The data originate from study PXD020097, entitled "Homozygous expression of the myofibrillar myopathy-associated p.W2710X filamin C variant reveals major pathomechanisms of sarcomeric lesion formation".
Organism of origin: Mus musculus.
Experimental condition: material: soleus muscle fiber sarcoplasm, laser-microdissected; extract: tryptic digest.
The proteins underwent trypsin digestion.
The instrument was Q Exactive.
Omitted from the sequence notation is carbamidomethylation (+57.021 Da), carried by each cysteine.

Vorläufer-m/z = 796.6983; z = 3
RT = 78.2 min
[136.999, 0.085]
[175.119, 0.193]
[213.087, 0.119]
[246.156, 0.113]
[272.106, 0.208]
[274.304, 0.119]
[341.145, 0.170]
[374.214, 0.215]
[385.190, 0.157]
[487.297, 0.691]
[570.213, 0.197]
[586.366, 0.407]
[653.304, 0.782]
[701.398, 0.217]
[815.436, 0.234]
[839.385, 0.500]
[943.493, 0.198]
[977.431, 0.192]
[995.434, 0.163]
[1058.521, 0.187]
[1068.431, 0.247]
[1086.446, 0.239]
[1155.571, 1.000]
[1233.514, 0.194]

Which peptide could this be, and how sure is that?
[Gln->pyro-Glu]-QYLHQWSCFPDQNDVIQAR
Posterior probability: 0.99

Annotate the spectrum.
mz,ion
175.119,y1
213.087,internal-PD
246.156,y2
341.145,internal-PDQ
374.214,y3
487.297,y4
570.213,internal-PDQND
586.366,y5
653.304,b5
701.398,y6
815.436,y7
839.385,b6
943.493,y8
1058.521,y9
1068.431,b8-H2O
1086.446,b8
1155.571,y10
1233.514,b9

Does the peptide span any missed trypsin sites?
None were missed.